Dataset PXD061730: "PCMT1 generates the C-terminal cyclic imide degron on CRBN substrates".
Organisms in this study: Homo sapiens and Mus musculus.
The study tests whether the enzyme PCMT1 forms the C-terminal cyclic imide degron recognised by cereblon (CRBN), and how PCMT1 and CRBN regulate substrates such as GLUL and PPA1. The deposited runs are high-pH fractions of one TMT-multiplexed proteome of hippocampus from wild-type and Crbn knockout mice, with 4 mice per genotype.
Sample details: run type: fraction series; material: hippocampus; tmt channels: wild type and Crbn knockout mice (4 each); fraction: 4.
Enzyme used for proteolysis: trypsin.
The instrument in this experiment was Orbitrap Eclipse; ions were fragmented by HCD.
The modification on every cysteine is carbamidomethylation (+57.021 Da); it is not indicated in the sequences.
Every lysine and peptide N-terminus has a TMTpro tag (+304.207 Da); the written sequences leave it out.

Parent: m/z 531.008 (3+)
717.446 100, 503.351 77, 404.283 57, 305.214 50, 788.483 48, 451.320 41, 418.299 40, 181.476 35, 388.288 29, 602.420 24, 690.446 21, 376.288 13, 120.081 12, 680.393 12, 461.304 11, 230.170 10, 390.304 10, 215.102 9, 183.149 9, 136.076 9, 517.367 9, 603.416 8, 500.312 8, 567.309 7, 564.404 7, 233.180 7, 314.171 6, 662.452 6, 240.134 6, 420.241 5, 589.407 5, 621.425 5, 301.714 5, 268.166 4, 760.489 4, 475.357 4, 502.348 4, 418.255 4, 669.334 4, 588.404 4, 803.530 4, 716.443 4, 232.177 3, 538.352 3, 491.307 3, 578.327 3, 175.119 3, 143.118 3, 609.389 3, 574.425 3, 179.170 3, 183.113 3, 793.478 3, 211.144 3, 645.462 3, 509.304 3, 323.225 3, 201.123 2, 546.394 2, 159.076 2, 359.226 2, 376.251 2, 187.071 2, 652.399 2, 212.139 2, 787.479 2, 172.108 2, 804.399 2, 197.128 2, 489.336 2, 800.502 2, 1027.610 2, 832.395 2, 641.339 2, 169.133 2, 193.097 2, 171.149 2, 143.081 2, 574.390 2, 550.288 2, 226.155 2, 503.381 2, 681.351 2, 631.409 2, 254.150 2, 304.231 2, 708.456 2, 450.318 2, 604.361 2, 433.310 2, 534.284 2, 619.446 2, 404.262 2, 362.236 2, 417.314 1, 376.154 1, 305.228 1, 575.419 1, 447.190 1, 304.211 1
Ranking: {"VVVDALS[-18.0106]GLK": "fairly high, 85%"}
PTMs: dehydration on S7
Chemical formula: C61[13C]14H129N13[15N]4O19
Share of listed intensity explained: 59%
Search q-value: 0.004
Observed mass: 1590.002 Da
Residues whose order the peaks leave open: none
Identified fragments:
159.076 → int(DA-28)
183.113 → int(LS[-18.0106])
187.071 → int(DA)
215.102 → int(VD)
240.134 → int(LS[-18.0106]G)
254.150 → int(ALS[-18.0106])
305.214 → whole tag
314.171 → int(VVD)
376.288 → a1
404.283 → b1
433.310 → y1-18
451.320 → y1
475.357 → a2
503.351 → b2
546.394 → y2-18
564.404 → y2
574.425 → a3
602.420 → b3
603.416 → y3-18
621.425 → y3
690.446 → y4
717.446 → b4
760.489 → a5
788.483 → b5
803.530 → y5
1027.610 → b8